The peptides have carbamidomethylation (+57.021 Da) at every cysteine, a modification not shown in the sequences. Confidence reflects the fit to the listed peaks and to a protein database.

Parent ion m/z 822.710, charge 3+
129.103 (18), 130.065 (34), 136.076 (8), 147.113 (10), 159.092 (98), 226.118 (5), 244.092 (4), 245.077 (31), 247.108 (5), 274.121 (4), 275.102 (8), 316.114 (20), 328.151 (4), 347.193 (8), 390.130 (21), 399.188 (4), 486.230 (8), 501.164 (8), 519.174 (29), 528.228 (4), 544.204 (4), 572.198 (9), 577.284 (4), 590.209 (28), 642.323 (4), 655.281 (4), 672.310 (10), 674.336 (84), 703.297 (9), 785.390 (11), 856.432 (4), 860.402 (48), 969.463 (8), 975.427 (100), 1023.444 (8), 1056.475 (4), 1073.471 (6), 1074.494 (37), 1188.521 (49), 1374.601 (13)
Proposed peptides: {"QYDEALNKQDWVDGEPTEAEK as its M+1 isotope": "80%", "Q[+0.9840]YDEALNKQDWVDGEPTEAEK": "10%", "something else": "10%"}
From protein: DNA-dependent protein kinase catalytic subunit (PRKDC, P78527); Position in protein: 2971-2991; Protein's organism: Homo sapiens; Measured neutral mass: 2465.108 Da (M+1 peak)
Peak assignments for the first candidate:
147.113	y1
347.193	y3
577.284	y5
674.336	y6
860.402	y8
975.427	y9
1074.494	y10
129.103	y1-H2O
274.121	b2-H2O
275.102	b2-NH3
390.130	b3-NH3
519.174	b4-NH3
590.209	b5-NH3
703.297	b6-NH3
1188.521	b10-NH3
1374.601	b11-NH3
244.092	QD internal
245.077	DE internal
316.114	DEA internal
328.151	EPT internal
399.188	PTEA internal
486.230	NKQD internal
528.228	PTEAE internal
136.076	immonium Y
159.092	immonium W

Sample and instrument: The sample was taken from Homo sapiens. Recorded for this sample: strain: HEK293T; material: cells; method: Q Exactive, data-dependent MS/MS. Protease used: trypsin. MS/MS fragmentation: HCD.